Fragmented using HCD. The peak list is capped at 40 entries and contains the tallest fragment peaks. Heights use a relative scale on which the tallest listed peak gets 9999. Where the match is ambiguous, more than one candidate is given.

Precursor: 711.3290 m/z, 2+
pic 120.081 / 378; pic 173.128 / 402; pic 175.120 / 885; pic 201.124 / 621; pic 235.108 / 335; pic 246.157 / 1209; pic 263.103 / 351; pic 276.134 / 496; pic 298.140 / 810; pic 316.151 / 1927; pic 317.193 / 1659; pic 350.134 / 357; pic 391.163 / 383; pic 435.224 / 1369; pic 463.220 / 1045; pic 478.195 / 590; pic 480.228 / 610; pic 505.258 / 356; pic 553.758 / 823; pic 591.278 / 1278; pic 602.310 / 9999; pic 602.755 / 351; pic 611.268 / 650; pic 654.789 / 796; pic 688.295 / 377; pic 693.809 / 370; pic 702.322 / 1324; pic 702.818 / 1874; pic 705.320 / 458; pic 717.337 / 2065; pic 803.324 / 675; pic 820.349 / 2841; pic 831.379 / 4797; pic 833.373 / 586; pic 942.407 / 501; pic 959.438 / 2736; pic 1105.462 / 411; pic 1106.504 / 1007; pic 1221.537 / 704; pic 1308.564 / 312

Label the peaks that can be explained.
175.120: y1 +R; 246.157: y2 +A; 317.193: y3 +A; 505.258: y5 +GM; 602.310: y6 +P; 717.337: y7 +D; 831.379: y8 +N; 959.438: y9 +Q; 1106.504: y10 +F; 553.758: y10++; 1221.537: y11 +D; 611.268: y11++; 1308.564: y12 +S; 654.789: y12++; 201.124: b2 +LS; 316.151: b3 +D; 463.220: b4 +F; 591.278: b5 +Q; 705.320: b6 +N; 820.349: b7 +D; 1105.462: b10 +PGM; 942.407: y9-NH3; 602.755: y11-NH3++; 298.140: b3-H2O; 688.295: b6-NH3; 803.324: b7-NH3; 173.128: a2; 435.224: a4; 702.322: prec-H2O++; 702.818: prec-NH3++; 235.108: internal-DF-CO; 263.103: internal-DF; 276.134: internal-FQ; 350.134: internal-SDF; 391.163: internal-DFQ; 478.195: internal-SDFQ; 120.081: imm. F

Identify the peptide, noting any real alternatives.
LSDFQNDPGMAAR (confidence 0.99)

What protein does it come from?
Probable G-protein coupled receptor 156 (GPR156, Q8NFN8), residues 429 to 441.

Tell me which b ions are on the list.
b2, b3, b4, b5, b6, b7 and b10.